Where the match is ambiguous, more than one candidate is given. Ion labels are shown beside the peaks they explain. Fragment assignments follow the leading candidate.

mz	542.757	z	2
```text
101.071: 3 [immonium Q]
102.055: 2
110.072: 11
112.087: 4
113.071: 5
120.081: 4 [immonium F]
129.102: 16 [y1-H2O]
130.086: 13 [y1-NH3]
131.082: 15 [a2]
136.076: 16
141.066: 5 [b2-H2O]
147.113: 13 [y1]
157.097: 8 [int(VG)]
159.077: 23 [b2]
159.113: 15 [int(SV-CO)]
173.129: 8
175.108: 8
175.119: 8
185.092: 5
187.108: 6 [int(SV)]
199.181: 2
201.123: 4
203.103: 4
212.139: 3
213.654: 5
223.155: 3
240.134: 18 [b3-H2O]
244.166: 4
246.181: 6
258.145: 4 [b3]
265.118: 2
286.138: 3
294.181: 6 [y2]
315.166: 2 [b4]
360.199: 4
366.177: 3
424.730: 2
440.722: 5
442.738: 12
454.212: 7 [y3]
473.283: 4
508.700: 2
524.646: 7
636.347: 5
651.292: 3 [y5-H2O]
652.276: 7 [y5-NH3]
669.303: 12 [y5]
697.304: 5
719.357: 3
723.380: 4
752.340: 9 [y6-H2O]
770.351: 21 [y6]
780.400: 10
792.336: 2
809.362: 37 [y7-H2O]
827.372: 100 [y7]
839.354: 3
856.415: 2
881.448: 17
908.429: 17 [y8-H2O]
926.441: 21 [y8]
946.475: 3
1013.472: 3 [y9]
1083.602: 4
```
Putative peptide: ASVGTQSC[+57.0215]FK - confident, 99%
Modified residues: carbamidomethylation on C8; Molecular formula: C45H73N13O16S; Monoisotopic mass: 1083.5019 Da; Share of listed intensity explained: 66%; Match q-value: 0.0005; Precursor neutral mass: 1083.499 Da

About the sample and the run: Derived from Nicotiana benthamiana. Enzyme: trypsin. Peaks come from MaxQuant's processed lists, in which most multiply charged fragments are given as 1+.